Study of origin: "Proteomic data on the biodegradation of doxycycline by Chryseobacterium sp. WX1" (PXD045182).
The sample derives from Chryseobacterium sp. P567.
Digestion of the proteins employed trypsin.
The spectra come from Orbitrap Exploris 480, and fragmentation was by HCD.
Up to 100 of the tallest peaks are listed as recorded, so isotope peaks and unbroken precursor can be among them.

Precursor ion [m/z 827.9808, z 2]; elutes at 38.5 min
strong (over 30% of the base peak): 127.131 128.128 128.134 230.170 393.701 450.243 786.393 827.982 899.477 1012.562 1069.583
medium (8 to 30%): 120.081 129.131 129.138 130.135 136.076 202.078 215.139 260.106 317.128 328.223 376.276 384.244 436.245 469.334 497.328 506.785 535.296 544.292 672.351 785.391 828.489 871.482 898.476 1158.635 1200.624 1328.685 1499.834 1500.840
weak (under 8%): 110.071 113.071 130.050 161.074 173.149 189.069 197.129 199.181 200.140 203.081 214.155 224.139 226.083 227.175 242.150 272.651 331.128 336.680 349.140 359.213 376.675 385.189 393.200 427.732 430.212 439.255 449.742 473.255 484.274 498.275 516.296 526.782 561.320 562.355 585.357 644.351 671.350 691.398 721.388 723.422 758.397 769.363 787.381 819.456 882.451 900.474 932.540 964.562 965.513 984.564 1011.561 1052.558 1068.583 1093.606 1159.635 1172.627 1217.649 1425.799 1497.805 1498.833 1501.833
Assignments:
827.982  precursor²⁺
127.131  tag reporter
128.128  tag reporter
128.134  tag reporter
230.170  intact tag
1158.635  y7
828.489  precursor²⁺+i
129.138  tag reporter
497.328  b3
129.131  tag reporter
130.135  tag reporter
469.334  a3
376.276  y1
384.244  b2
562.355  y2
1159.635  y7+i
819.456  y4
691.398  y3
1093.606  b8
723.422  b5
932.540  y5
964.562  b7
Peptide: (+229.16)-PGIPELQEWK(+229.16)
Estimated probability: 90%
Other contenders: none
Error: -1.5 ppm
Matched intensity: 36%
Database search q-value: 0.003
Order not fixed by the main ion series: P1-G2, P4-E5